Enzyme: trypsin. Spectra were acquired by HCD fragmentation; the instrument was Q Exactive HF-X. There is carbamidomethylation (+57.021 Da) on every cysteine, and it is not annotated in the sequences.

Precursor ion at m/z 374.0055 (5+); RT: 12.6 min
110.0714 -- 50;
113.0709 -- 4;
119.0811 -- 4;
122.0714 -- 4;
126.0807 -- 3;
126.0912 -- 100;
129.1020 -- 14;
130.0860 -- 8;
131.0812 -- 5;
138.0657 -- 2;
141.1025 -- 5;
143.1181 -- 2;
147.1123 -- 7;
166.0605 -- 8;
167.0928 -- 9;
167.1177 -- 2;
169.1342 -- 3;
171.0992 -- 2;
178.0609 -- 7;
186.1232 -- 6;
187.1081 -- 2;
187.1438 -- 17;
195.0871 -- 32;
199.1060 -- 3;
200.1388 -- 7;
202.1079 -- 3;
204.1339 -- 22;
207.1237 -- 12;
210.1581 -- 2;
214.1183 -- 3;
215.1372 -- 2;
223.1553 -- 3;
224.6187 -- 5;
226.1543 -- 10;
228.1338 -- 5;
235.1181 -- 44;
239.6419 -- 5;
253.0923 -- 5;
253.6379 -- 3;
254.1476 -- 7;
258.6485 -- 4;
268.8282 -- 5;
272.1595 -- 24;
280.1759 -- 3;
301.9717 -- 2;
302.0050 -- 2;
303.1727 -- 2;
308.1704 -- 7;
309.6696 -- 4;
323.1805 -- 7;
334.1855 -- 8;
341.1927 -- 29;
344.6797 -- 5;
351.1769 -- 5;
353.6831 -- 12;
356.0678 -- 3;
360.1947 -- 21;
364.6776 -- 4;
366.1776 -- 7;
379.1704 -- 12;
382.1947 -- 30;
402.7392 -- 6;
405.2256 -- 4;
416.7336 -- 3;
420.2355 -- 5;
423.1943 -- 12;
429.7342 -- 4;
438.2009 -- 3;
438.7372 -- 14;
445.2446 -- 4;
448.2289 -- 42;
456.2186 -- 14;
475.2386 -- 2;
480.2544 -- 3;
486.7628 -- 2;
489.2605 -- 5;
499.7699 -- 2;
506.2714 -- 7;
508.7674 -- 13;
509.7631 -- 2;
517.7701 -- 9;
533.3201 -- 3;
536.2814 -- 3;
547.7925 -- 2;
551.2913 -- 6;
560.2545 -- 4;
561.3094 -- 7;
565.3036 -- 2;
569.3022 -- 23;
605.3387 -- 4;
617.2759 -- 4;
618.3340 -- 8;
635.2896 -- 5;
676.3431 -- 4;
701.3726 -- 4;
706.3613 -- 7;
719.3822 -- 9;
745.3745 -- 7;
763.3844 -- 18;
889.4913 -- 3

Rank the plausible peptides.
TK[Acetyl]PHVNIGTIGHIDHGK (very high, 98%)

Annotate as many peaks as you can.
126.0912 = K(ac)-NH3 immonium; 110.0714 = H immonium; 235.1181 = internal PH; 448.2289 = internal PHVN; 195.0871 = internal GH; 382.1947 = y7++; 341.1927 = y3; 272.1595 = b2; 569.3022 = y5; 204.1339 = y2; 360.1947 = b6++; 763.3844 = y7; 187.1438 = internal TI-CO; 129.1020 = y1-H2O; 438.7372 = y8++; 456.2186 = y4; 508.7674 = y10-H2O++; 207.1237 = internal PH-CO; 353.6831 = y6++; 423.1943 = internal GHID; 167.0928 = internal GH-CO; 517.7701 = y10++; 719.3822 = b6; 334.1855 = internal PHV; 618.3340 = internal PHVNIG; 130.0860 = y1-NH3; 506.2714 = b4; 200.1388 = internal NI-CO; 561.3094 = internal PHVNI; 308.1704 = internal IGH; 254.1476 = b2-H2O; 147.1123 = y1; 366.1776 = internal HID; 323.1805 = y3-H2O; 706.3613 = y6; 745.3745 = y7-H2O; 186.1232 = y2-H2O; 551.2913 = y5-H2O; 344.6797 = y6-H2O++; 253.0923 = internal DH; 228.1338 = internal NI; 489.2605 = y9++; 351.1769 = internal HVN; 445.2446 = b8++; 701.3726 = b6-H2O; 405.2256 = internal K[Acetyl]PH; 429.7342 = y8-H2O++; 605.3387 = b5; 480.2544 = y9-H2O++; 214.1183 = internal VN; 253.6379 = b4++; 416.7336 = b7++; 889.4913 = b8; 143.1181 = K(ac) immonium; 171.0992 = y3++; 303.1727 = b5++; 486.7628 = b9-H2O++; 565.3036 = y11-H2O++; 187.1081 = y2-NH3; 215.1372 = internal TI

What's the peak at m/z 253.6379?
m/z 253.6379 = b4++; the first 4 residues (TKPH), charge 2+.

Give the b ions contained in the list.
b2, b4, b5, b6, b7 and b8.

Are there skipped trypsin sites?
It has none.

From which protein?
Elongation factor Tu-1 (tuf1, P40174), residues 9 to 25.